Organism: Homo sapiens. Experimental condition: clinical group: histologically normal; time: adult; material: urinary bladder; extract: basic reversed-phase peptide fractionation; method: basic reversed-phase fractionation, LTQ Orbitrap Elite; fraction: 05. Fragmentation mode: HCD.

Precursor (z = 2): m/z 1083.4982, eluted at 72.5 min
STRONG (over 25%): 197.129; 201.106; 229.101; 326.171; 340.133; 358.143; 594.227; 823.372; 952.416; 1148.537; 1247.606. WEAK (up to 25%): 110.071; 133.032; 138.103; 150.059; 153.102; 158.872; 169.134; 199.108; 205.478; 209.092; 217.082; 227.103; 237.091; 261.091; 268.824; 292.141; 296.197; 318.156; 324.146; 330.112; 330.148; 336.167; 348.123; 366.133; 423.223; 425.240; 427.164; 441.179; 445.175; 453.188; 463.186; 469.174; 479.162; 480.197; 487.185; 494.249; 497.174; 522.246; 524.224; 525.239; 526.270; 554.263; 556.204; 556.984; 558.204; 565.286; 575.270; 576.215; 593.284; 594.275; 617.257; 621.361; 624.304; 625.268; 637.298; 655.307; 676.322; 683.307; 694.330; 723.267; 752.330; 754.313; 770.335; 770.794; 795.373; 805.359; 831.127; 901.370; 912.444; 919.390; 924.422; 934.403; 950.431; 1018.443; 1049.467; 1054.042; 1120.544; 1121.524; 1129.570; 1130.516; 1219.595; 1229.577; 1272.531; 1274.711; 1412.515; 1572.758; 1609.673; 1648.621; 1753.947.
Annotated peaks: [(150.06, "y1 +M"), (237.09, "y2 +S"), (366.13, "y3 +E"), (497.17, "y4 +M"), (594.23, "y5 +P"), (723.27, "y6 +E"), (919.39, "y8 +PV"), (199.11, "b2 +PT"), (336.17, "b3 +H"), (522.25, "b4 +W"), (593.28, "b5 +A"), (694.33, "b6 +T"), (823.37, "b7 +E"), (952.42, "b8 +E"), (1049.47, "b9 +P"), (525.24, "b9^2"), (1148.54, "b10 +V"), (1247.61, "b11 +V"), (624.30, "b11^2"), (1572.76, "b14 +PVE"), (348.12, "y3-H2O"), (479.16, "y4-H2O"), (576.22, "y5-H2O"), (318.16, "b3-H2O"), (575.27, "b5-H2O"), (676.32, "b6-H2O"), (805.36, "b7-H2O"), (934.40, "b8-H2O"), (1130.52, "b10-H2O"), (494.25, "a4"), (565.29, "a5"), (795.37, "a7"), (924.42, "a8"), (1120.54, "a10"), (169.13, "internal PV-CO"), (197.13, "internal PV"), (201.11, "internal PM-CO"), (209.09, "internal EP-H2O"), (217.08, "internal ES"), (227.10, "internal EP"), (229.10, "internal PM"), (261.09, "internal ME"), (296.20, "internal PVV"), (324.15, "internal HW"), (326.17, "internal EPV"), (340.13, "internal EPM-H2O"), (358.14, "internal EPM"), (423.22, "internal PVEP"), (425.24, "internal EPVV"), (445.18, "internal PMES"), (487.19, "internal EPME"), (554.26, "internal PVEPM"), (621.36, "internal PVVPVE"), (683.31, "internal PVEPME"), (110.07, "immonium H")]
Top hit: PTHWATEEPVVPVEPMESM [near certain, 99%]
Calculated mass: 2164.9809 Da
Matched intensity: 85%
Cleavages seen: 16 of 18
Protein match: Filamin-C (FLNC, Q14315)
Protein positions: 1763-1781
Organism: Homo sapiens
Precursor neutral mass: 2164.982 Da
Residues whose order the peaks leave open: P1-T2, P12-V13